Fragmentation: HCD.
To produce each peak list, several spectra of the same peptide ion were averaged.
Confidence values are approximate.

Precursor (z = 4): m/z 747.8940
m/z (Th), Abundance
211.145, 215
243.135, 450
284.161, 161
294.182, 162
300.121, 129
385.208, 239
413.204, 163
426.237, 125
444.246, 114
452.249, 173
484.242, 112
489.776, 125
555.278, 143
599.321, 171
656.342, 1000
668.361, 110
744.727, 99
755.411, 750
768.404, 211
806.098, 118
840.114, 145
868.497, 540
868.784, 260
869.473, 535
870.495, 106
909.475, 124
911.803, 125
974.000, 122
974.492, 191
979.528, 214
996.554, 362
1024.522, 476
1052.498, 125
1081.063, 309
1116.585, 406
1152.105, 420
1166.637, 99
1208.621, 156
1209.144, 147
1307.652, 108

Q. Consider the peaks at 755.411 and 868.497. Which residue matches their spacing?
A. The residue matching the gap of 113.086 is leucine or isoleucine (L/I), residue mass 113.084.

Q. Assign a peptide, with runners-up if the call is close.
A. AALESTLAAITESLKEGDAVQLVGFGTFK plus a sodium ion in place of a proton (+21.982 Da), site not determined
Certainty: 99%

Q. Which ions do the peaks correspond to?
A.
| m/z | ion |
|---|---|
| 243.14 | int(LE) |
| 294.18 | y_2 |
| 385.21 | b_4 |
| 426.24 | y_8-NH3++ |
| 452.25 | y_4 |
| 489.78 | y_9-H2O++ |
| 555.28 | b_6-H2O |
| 599.32 | y_5 |
| 656.34 | y_6 |
| 668.36 | b_7-H2O |
| 744.73 | y_21+++ |
| 755.41 | y_7 |
| 768.40 | y_22+++ |
| 806.10 | y_23+++ |
| 868.50 | y_8 |
| 868.78 | y_25+++ |
| 911.80 | y_26+++ |
| 974.00 | y_18++ |
| 974.49 | y_18++ isotope |
| 979.53 | y_9-NH3 |
| 996.55 | y_9 |
| 1024.52 | y_19++ |
| 1081.06 | y_20++ |
| 1116.59 | y_21++ |
| 1152.11 | y_22++ |

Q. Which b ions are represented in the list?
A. b4.

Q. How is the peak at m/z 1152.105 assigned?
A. m/z 1152.105 represents y_22++, namely the last 22 residues (AAITESLKEGDAVQLVGFGTFK), charge 2+.

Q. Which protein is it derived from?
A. DNA-binding protein HU-alpha (hupA, P0ACF0), residues 23 to 51.